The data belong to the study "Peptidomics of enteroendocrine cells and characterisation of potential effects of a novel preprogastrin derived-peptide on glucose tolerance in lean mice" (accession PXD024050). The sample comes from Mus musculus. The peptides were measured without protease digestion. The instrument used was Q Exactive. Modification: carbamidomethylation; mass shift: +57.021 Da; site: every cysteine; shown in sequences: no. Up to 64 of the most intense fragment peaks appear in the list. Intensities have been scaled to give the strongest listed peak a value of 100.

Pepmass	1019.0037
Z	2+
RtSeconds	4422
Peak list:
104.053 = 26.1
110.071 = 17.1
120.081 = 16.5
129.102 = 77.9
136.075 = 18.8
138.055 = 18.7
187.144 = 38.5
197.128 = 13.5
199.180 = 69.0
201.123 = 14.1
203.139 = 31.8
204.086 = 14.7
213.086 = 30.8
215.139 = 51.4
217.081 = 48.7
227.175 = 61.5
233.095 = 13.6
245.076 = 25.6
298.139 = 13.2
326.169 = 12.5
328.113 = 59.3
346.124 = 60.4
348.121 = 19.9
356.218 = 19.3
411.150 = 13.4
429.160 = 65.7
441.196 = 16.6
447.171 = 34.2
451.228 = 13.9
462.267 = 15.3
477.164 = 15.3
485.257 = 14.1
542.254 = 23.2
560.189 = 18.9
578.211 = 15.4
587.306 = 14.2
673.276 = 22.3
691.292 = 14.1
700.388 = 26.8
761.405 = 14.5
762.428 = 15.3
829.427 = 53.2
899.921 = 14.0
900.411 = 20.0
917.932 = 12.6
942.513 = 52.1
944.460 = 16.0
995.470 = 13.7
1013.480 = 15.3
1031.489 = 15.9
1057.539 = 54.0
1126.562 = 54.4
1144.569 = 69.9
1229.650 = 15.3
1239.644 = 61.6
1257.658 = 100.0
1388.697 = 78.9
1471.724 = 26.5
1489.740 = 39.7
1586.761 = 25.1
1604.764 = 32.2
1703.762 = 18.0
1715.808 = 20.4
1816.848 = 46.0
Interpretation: LLESKEELDSLMTDETIA
Confidence: 99%
Runners-up: -
Modifications: none; Elemental formula: C86H145N19O35S; Theoretical neutral mass: 2035.9871 Da; Share of listed intensity explained: 68%; Species: Mus musculus; Residues whose order the peaks leave open: S4-E6, E15-T16, I17-A18
Explained peaks:
104.053  immonium M
187.144  internal-TI-CO
197.128  internal-TI-H2O
199.180  a2
201.123  internal-SL
203.139  y2
215.139  internal-TI
217.081  internal-ES
227.175  b2
233.095  internal-MT
245.076  internal-DE
328.113  internal-TDE-H2O
346.124  internal-TDE
348.121  internal-MTD
356.218  b3
447.171  internal-TDET
477.164  internal-MTDE
700.388  b6
829.427  b7
917.932  b16++
942.513  b8
1057.539  b9
1126.562  b10-H2O
1144.569  b10
1239.644  b11-H2O
1257.658  b11
1388.697  b12
1471.724  b13-H2O
1489.740  b13
1586.761  b14-H2O
1604.764  b14
1715.808  b15-H2O
1816.848  b16-H2O